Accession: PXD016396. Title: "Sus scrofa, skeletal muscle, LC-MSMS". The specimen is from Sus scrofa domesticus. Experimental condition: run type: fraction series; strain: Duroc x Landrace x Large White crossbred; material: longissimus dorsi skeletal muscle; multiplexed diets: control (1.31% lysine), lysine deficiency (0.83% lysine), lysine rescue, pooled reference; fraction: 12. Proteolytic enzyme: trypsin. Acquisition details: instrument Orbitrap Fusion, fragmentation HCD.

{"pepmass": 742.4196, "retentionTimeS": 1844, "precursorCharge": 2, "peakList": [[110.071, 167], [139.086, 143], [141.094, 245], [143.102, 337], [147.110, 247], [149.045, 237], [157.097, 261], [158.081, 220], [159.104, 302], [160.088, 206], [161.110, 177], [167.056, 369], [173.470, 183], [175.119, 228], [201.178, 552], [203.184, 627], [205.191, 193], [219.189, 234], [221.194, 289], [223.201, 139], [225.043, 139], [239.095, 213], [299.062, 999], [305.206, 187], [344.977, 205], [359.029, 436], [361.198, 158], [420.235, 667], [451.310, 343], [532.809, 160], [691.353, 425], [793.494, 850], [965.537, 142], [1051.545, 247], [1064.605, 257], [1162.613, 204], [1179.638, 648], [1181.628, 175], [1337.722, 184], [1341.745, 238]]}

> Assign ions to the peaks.
y1 +K[iTRAQ8plex] 451.310, y3 +WR 793.494, y5 +GD 965.537, y6 +V 1064.605, y6^2 532.809, b1 +[iTRAQ8plex]-D 420.235, b4 +VGD 691.353

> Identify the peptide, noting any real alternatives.
* [iTRAQ8plex]-DVGDWRK[iTRAQ8plex] (prob. 0.90)

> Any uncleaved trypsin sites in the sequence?
1, C-terminal to R6.

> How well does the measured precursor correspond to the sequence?
m/z (calc) = 742.4275; error = -10.6 ppm.

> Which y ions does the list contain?
y1, y3, y5 and y6.